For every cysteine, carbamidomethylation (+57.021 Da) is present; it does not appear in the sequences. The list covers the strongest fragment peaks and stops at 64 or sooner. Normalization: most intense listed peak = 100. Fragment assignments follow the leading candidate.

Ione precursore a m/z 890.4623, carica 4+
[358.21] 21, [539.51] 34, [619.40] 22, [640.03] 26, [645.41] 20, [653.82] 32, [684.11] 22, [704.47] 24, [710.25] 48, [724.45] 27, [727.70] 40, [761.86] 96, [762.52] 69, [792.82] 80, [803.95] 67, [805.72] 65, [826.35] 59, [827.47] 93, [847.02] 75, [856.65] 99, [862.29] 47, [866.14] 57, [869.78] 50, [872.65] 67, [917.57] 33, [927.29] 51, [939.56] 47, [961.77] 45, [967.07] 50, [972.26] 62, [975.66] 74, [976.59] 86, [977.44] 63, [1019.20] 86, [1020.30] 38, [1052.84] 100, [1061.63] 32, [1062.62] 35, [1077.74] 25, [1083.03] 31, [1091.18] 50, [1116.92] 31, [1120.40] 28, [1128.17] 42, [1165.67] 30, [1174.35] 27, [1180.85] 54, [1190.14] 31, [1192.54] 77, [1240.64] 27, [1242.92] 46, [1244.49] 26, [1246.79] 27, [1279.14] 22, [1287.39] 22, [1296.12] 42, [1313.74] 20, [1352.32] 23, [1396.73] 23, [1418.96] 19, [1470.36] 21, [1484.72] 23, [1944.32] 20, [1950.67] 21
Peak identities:
y_9	856.65
y_15++	761.86
b_19++	1019.20
b_18++	975.66
b_13++	710.25
y_6	539.51
b_21++	1116.92
b_10	1120.40
b_22++	1174.35
b_25++	1352.32
b_13	1418.96
Leading candidate: QVDPNK(+8.01)FLIGIGQTEMAVSPVNQDIVSMGANAAK(+8.01) 0.90
Molecular formula: C141[13C]12H252N38[15N]4O50S2
Theoretical neutral mass: 3557.8193 Da
Mass error: +0.2 ppm
Intensity explained: 20%
Bond coverage: 8 of 33
Source protein: 3-hydroxy-3-methylglutaryl coenzyme A synthase (mvaS, A0A0H3KAI2)
Species: Staphylococcus aureus
Measured neutral mass: 3557.820 Da

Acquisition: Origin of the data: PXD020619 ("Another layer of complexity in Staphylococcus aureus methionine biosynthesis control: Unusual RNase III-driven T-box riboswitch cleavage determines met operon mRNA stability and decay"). Sample source (organism): Staphylococcus aureus subsp. aureus str. Newman. Protease used: trypsin. MS2 resolution: low (0.5 m/z tolerance).